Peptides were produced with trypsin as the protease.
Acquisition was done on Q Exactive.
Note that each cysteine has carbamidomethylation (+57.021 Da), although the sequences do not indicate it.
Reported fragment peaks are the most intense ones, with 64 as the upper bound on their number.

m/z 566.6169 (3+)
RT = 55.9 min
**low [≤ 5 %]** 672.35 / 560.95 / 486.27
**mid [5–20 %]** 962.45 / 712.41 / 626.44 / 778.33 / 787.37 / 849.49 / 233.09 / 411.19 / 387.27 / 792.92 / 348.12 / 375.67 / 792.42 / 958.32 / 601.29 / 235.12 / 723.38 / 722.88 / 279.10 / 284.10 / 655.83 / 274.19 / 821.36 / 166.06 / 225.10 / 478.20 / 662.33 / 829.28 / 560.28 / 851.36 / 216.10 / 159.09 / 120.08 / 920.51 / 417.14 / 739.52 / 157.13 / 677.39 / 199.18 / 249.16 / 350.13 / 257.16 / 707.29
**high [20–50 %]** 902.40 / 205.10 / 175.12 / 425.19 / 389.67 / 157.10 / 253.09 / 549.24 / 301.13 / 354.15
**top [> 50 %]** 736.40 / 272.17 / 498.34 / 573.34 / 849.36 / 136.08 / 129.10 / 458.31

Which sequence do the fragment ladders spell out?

The precursor m/z of 566.6169 at charge 3+ translates to a neutral mass of 1696.829 Da.

Start at 19.018 (water plus a proton) and follow the y series from the C-terminus:
y1 175.12: +156.10 = R
y2 274.19: +99.07 = V
y3 387.27: +113.08 = L/I
y4 458.31: +71.04 = A
y5 573.34: +115.03 = D
y6 736.40: +163.06 = Y
y7 849.49: +113.09 = L/I
y8 920.51: +71.02 = A
Last y ion to MH+: 777.33 = a gap of unknown composition

b ladder, read from the N-terminal end, beginning with a proton (1.007):
b2 301.13: +300.12 = possibly H + Y, or N + W
b? 707.29: +406.16 = a gap of unknown composition
b? 778.33: +71.04 = A
b? 849.36: +71.03 = A
b? 962.45: +113.09 = L/I

Putting the steps together: [gap 300.12][gap 406.16]AALYDALVR. This is not a full sequence. L is written for L/I.

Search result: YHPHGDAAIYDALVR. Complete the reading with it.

YH weighs 300.122, for the gap of 300.12.
PHGD weighs 406.160, for the gap of 406.16.
Peptide mass: 1696.832 Da (calculated).

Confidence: 0.99
Ions assigned: 175.12 = y1; 274.19 = y2; 387.27 = y3; 458.31 = y4; 573.34 = y5; 736.40 = y6; 849.49 = y7; 920.51 = y8; 301.13 = b2; 707.29 = b6; 354.15 = b6++; 778.33 = b7; 389.67 = b7++; 849.36 = b8; 425.19 = b8++; 962.45 = b9; 257.16 = y2-NH3; 821.36 = a8; 560.95 = prec-NH3+++; 235.12 = int. HP; 279.10 = int. YD; 350.13 = int. YDA; 478.20 = int. PHGDA; 549.24 = int. PHGDAA; 136.08 = imm. Y